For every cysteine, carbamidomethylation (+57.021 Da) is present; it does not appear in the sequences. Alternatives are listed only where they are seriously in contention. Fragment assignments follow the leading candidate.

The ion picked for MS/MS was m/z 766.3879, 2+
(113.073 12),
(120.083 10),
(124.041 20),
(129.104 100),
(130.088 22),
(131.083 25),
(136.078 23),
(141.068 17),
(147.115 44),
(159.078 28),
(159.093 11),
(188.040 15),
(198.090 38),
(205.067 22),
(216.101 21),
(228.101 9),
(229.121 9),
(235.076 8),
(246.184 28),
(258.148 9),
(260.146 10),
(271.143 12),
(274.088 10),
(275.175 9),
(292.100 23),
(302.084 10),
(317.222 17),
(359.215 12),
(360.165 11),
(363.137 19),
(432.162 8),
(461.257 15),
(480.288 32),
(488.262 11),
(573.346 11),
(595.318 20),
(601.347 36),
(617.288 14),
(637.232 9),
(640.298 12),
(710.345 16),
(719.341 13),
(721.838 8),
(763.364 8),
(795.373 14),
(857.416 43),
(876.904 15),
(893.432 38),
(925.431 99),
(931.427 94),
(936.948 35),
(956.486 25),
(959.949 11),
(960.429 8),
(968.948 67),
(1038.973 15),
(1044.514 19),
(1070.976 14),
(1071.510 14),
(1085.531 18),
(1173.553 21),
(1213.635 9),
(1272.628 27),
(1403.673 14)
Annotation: y1 at 147.115 | y2 at 275.175 | y3 at 461.257 | y5 at 719.341 | y7 at 931.427 | y8 at 1044.514 | y9 at 1173.553 | y10 at 1272.628 | y11 at 1403.673 | b2 at 260.146 | b3 at 359.215 | b4 at 488.262 | b5 at 601.347 | b9 at 1071.510 | y1-H2O at 129.104 | y1-NH3 at 130.088 | y2-NH3 at 258.148 | int(MVE) at 360.165 | imm. W at 159.093
Hits:
- KMVEIPDEEWQK (99%)
Modified residues: none
Molecular formula: C68H106N16O22S
Mass error: +14.6 ppm
Backbone bonds with an ion: 9 of 11
Protein: M3 family oligoendopeptidase (RAK27_06750, A0AAW9JS55)
Protein positions: 113-124
Precursor neutral mass: 1530.761 Da
Order not fixed by the main ion series: P6-D7
Probable second peptide in the scan: ASGM(+15.99)SPYM(+15.99)NDKEVFDDYAVK [z=3] - b2 at 159.078 | b3 at 216.101 | y2 at 246.184 | y3 at 317.222 | b4 at 363.137 | y4 at 480.288 | y5 at 595.318 | y6 at 710.345 | y7 at 857.416 | y8 at 956.486 | y9 at 1085.531

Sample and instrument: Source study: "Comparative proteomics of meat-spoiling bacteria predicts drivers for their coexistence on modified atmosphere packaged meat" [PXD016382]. Sample details: material: bacterial cells; medium: meat simulation medium; time: exponential growth phase. Proteins were subjected to digestion with trypsin. Note that the data were acquired on Q Exactive HF-X with HCD fragmentation.